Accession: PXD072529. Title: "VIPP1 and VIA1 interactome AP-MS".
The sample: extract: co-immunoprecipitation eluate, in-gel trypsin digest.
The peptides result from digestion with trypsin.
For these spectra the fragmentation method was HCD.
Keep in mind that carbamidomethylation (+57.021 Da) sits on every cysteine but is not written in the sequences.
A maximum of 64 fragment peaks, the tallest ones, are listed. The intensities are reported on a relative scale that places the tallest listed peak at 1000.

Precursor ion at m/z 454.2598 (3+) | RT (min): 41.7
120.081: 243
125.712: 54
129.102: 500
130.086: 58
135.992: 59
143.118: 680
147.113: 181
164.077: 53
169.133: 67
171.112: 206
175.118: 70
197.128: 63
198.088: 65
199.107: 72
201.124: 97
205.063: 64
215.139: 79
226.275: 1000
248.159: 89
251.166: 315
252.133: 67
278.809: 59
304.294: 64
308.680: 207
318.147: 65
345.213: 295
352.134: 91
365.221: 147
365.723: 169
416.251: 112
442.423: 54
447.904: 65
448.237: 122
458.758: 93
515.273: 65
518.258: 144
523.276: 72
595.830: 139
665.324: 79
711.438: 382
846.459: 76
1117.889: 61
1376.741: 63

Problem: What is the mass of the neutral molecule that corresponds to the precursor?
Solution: Neutral mass = 3 × (m/z − 1.00728) = 1359.758 Da.

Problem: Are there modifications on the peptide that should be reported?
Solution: Yes, the peptide has oxidation on M3.

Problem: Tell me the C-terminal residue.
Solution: Lysine, written K.

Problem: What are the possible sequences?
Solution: AVM[Oxidation]GFKPVVAPTK
Estimated confidence: near certain, 99%

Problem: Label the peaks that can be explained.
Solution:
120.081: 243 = imm F
125.712: 54 = ?
129.102: 500 = y1-18
130.086: 58 = y1-17
135.992: 59 = ?
143.118: 680 = a2
147.113: 181 = y1
164.077: 53 = ?
169.133: 67 = ?
171.112: 206 = b2
175.118: 70 = ?
197.128: 63 = ?
198.088: 65 = ?
199.107: 72 = ?
201.124: 97 = ?
205.063: 64 = ?
215.139: 79 = ?
226.275: 1000 = ?
248.159: 89 = y2
251.166: 315 = ?
252.133: 67 = ?
278.809: 59 = ?
304.294: 64 = ?
308.680: 207 = ?
318.147: 65 = b3
345.213: 295 = y3
352.134: 91 = int. M[Oxidation]GF
365.221: 147 = ?
365.723: 169 = ?
416.251: 112 = y4
442.423: 54 = ?
447.904: 65 = ?
448.237: 122 = ?
458.758: 93 = ?
515.273: 65 = ?
518.258: 144 = ?
523.276: 72 = ?
595.830: 139 = y11^2
665.324: 79 = ?
711.438: 382 = y7
846.459: 76 = b8
1117.889: 61 = ?
1376.741: 63 = ?

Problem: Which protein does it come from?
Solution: Glycine--tRNA ligase (CHLRE_05g233800v5, A0A2K3DRT1, Chlamydomonas reinhardtii), residues 563 to 575.

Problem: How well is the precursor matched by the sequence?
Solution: The calculated m/z equals 454.2601; accordingly, the error equals -0.6 ppm.